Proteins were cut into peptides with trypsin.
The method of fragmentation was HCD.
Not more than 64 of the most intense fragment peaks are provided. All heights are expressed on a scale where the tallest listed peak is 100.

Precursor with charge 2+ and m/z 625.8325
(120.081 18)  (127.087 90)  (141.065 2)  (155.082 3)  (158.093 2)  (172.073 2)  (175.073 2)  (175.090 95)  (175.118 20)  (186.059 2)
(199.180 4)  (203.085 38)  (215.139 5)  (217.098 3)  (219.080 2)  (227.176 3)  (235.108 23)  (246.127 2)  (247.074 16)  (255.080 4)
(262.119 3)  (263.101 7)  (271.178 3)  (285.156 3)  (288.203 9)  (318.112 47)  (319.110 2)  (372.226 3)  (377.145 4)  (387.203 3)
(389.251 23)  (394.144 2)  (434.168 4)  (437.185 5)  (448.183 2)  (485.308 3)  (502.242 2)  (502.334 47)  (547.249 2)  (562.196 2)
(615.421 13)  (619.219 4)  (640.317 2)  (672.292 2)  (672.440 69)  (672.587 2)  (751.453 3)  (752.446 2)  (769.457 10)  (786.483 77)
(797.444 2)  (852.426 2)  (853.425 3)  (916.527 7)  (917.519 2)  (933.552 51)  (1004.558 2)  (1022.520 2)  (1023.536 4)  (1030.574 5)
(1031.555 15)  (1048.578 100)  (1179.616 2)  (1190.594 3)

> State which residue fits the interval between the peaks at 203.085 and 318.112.
It works out to 115.027, which fits aspartate (D) (residue mass 115.027).

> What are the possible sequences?
1. AMDFNGILTIR (near certain)

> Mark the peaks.
120.081,F immonium
158.093,y1-NH3
172.073,int NG
175.090,a2
175.118,y1
199.180,int IL-CO
203.085,b2
215.139,int LT
219.080,int MD-CO
227.176,int IL
235.108,int DF-CO
247.074,int MD
262.119,int FN
263.101,int DF
271.178,y2-NH3
285.156,int NGI
288.203,y2
318.112,b3
372.226,y3-NH3
377.145,int DFN
389.251,y3
394.144,int MDF
434.168,int DFNG
485.308,y4-NH3
502.334,y4
562.196,b5-NH3
615.421,y5
619.219,b6-NH3
672.440,y6
769.457,y7-NH3
786.483,y7
916.527,y8-NH3
933.552,y8
1030.574,y9-H2O
1031.555,y9-NH3
1048.578,y9
1179.616,y10

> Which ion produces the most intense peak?
The peak at m/z 1048.578 is assigned to y9, which represents the last 9 residues (DFNGILTIR), charge 1+.

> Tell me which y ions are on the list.
y1, y2, y3, y4, y5, y6, y7, y8, y9 and y10.

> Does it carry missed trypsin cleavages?
None present.

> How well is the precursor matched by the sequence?
The theoretical m/z is 625.8317, which gives an error of +1.2 ppm.